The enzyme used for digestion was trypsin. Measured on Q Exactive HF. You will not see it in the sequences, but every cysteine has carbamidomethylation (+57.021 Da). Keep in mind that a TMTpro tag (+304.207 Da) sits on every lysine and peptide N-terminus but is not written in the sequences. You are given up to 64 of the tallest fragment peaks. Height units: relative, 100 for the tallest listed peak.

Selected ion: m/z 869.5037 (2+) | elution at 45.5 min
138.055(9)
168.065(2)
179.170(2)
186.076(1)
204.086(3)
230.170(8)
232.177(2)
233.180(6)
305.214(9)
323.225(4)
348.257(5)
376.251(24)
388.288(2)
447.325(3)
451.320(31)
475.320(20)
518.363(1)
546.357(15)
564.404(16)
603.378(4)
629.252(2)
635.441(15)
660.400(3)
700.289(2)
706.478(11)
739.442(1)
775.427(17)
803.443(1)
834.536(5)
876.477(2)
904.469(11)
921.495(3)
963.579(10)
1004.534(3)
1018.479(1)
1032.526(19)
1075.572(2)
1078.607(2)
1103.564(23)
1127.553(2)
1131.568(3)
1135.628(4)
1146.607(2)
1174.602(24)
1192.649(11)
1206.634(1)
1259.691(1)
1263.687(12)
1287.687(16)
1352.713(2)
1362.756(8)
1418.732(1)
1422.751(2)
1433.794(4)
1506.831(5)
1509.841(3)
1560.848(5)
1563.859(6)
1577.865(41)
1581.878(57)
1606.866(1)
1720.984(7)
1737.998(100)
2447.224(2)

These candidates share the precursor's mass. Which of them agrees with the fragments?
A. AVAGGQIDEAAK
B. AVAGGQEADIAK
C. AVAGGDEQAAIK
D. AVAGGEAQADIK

AVAGGDEQAAIK, option C. Matches (b and y ions) = 12 for A, 14 for B, 22 for C and 14 for D.

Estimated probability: 99%
Explained peaks: {"1738.00": "parent", "451.32": "y(1)", "1174.60": "b(10)", "376.25": "b(1)", "1103.56": "b(9)", "475.32": "b(2)", "1032.53": "b(8)", "775.43": "b(6)", "1287.69": "b(11)", "564.40": "y(2)", "635.44": "y(3)", "546.36": "b(3)", "1263.69": "y(10)", "706.48": "y(4)", "904.47": "b(7)", "1192.65": "y(9)", "963.58": "y(6)", "305.21": "whole tag", "1362.76": "y(11)", "348.26": "a(1)", "834.54": "y(5)", "603.38": "b(4)", "1135.63": "y(8)", "660.40": "b(5)", "447.33": "a(2)", "1004.53": "a(8)", "1078.61": "y(7)", "876.48": "a(7)", "1075.57": "a(9)", "1146.61": "a(10)", "1259.69": "a(11)", "518.36": "a(3)"}